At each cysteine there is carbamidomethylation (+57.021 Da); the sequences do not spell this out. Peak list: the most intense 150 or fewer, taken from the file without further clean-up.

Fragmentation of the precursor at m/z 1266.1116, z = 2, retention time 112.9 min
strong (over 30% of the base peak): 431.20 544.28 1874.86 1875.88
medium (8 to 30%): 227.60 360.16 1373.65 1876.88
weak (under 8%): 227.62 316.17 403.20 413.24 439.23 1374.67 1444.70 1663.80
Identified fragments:
439.23  y3 +TYR
1373.65  y12
1874.86  y17
360.16  b3 +LDM
544.28  b5 +IA
316.17  internal-MIA
431.20  internal-DMIA
1875.88  y17 13C
1876.88  y17 13C2
Best match: LDMIAIPDFAAGAMENYGLVTYR (prob. 90%)
Elemental formula: C114H175N27O34S2; Calculated mass: 2530.2236 Da; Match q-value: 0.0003

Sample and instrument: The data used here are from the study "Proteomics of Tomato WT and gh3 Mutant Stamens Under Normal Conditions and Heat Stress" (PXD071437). Species of origin: Solanum lycopersicum. Stamens ground, lysed in SDT buffer, FASP tryptic digestion, nano-UPLC coupled to Q Exactive Plus orbitrap mass spectrometer. Digestion was done with trypsin.